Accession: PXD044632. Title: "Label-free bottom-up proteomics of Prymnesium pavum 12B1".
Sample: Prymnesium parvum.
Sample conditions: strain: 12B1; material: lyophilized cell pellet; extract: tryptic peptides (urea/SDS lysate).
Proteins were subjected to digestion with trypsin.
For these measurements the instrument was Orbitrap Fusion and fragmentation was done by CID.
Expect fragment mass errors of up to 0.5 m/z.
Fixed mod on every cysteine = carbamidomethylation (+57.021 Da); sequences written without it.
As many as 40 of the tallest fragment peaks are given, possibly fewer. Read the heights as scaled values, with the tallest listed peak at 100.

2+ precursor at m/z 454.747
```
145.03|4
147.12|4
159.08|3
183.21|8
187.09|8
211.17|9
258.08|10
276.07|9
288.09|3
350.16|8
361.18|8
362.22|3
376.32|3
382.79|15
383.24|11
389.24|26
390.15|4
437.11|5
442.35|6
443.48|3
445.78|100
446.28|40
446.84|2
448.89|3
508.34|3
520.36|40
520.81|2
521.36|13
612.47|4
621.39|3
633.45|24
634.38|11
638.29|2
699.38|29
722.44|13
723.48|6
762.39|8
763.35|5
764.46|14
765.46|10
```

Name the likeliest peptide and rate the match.
GSMLPYLK
Confidence: 95%
Lower-ranked matches: -

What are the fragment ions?
  145.03 b2
  147.12 y1
  258.08 b3-H2O
  276.07 b3
  361.18 a4
  382.79 y6^2
  389.24 b4
  390.15 b4 isotope
  445.78 precursor-H2O^2
  520.36 y4
  621.39 a6
  633.45 y5
  634.38 y5 isotope
  762.39 b7
  764.46 y6

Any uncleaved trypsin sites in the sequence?
None were missed.

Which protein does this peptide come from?
PCI domain-containing protein (AB1Y20_001067, A0AB34K766), residues 315 to 322.